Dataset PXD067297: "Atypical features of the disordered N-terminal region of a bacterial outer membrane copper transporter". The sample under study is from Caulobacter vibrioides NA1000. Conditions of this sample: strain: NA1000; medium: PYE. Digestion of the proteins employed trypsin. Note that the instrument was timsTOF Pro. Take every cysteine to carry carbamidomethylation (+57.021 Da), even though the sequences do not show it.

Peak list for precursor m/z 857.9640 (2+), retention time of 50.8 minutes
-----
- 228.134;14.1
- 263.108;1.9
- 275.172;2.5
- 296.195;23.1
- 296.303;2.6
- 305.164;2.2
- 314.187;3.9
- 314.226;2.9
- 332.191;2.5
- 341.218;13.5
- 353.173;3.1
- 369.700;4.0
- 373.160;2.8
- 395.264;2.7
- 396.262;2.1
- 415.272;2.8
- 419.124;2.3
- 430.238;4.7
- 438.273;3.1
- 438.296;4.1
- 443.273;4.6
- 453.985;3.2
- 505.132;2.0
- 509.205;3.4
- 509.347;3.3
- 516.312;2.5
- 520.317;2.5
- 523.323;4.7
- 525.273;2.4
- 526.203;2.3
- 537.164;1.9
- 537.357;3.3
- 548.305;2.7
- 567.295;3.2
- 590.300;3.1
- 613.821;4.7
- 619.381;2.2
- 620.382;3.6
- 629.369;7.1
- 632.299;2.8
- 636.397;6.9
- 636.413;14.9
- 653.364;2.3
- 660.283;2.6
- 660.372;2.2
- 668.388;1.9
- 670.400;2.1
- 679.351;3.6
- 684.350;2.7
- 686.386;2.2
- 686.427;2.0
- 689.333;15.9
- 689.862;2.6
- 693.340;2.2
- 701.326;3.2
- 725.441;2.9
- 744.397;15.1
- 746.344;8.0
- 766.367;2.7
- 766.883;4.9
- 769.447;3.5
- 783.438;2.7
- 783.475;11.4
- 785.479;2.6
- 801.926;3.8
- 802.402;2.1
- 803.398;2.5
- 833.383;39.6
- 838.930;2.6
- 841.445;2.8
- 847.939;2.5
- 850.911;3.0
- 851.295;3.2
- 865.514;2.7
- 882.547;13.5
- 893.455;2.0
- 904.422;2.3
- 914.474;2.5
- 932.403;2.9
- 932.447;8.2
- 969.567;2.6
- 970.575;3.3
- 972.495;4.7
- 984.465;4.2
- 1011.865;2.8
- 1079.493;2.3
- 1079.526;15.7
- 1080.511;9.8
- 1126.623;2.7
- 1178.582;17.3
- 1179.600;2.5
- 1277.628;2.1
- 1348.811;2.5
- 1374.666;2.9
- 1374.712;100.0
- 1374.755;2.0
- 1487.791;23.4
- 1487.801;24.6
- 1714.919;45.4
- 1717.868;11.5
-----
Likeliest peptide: LNIPVVFVSGGPMEAGK
Posterior probability: 99%
PTMs: none
Theoretical neutral mass: 1713.9124 Da
Error: +0.6 ppm
Intensity explained: 61%
Bond coverage: 11 of 16
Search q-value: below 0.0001
Source protein: Dihydroxy-acid dehydratase (ilvD, B8H367)
Residues: 136-152
Organism: Caulobacter vibrioides
Measured neutral mass: 1713.913 Da
Residues the ladder does not order: L1-N2, P12-E14, A15-K17
Fragment matches: b2 at 228.134; y3 at 275.172; internal PVV at 296.195; b3 at 341.218; b4 at 438.273; b5-NH3 at 520.317; b6-NH3 at 619.381; internal PVVFVS at 629.369; y6 at 632.299; b6 at 636.413; y14-NH3(2+) at 679.351; y7 at 689.333; y15(2+) at 744.397; y8 at 746.344; b7 at 783.475; y9 at 833.383; b8-NH3 at 865.514; b8 at 882.547; y10 at 932.447; b9 at 969.567; y11 at 1079.526; y12 at 1178.582; y14 at 1374.712; y15 at 1487.791; parent at 1714.919